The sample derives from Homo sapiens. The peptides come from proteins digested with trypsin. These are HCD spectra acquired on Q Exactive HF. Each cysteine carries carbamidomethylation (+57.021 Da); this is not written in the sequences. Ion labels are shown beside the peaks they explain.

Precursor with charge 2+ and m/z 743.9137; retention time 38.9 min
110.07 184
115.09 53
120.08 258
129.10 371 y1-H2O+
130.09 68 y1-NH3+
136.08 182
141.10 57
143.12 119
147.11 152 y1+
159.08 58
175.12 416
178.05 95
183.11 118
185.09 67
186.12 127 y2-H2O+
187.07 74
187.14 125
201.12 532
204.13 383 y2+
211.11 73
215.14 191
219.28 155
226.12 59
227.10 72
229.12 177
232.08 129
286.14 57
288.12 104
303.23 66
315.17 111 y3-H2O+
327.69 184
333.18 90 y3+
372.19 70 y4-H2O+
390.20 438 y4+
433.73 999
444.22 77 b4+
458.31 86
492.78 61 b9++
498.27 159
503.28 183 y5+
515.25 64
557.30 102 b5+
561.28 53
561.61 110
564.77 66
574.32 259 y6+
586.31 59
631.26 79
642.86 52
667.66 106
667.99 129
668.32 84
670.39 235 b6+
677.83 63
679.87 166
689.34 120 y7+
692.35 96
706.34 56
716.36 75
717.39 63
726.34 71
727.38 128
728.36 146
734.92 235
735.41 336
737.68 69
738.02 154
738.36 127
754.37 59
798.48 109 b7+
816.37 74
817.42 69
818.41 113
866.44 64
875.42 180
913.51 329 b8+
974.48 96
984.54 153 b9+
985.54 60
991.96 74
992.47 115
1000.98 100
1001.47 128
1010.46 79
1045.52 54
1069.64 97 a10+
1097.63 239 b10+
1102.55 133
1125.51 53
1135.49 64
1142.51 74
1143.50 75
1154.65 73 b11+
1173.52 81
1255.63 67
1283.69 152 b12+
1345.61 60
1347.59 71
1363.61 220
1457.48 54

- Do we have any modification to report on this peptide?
  No modification to report.

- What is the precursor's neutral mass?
  In daltons, 1485.813, from (m/z − 1.00728) × 2.

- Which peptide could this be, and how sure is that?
  GRTELLKDAIGEGK
Estimated confidence: high